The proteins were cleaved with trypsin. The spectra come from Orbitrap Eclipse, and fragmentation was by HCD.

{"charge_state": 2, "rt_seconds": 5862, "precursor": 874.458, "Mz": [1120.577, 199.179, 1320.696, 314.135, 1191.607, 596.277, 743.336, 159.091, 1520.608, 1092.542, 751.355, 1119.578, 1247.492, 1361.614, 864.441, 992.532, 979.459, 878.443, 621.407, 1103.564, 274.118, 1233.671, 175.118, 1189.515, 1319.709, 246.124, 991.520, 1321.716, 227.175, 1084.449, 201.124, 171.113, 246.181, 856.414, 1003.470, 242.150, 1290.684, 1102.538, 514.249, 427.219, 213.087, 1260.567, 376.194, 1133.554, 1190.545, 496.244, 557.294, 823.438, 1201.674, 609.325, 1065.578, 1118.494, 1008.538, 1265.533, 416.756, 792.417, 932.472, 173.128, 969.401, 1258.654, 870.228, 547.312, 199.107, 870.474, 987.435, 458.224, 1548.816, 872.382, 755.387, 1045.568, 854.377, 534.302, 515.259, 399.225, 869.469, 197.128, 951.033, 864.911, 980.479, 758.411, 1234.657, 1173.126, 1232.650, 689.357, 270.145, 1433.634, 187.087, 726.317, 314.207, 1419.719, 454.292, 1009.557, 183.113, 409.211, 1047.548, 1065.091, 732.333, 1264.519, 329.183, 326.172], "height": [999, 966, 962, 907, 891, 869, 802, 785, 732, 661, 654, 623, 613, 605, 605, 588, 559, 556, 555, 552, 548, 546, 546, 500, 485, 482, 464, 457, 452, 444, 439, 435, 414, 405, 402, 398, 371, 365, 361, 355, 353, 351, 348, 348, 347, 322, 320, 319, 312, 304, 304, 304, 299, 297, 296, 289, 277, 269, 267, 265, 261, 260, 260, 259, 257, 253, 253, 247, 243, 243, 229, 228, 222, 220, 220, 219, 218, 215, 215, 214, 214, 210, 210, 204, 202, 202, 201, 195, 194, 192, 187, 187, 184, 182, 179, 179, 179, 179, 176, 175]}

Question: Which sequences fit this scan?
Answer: LSQEVVLDIGC(+57.02)PYVR
Posterior probability: 90%

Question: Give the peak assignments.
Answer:
ion	m/z
a2	173.13
y1	175.12
b2-18	183.11
b2	201.12
b3	329.18
b4	458.22
y4	534.30
b5	557.29
y6	751.36
y7	864.44
y8	979.46
y9	1092.54
y10	1191.61
y11	1290.68
y12	1419.72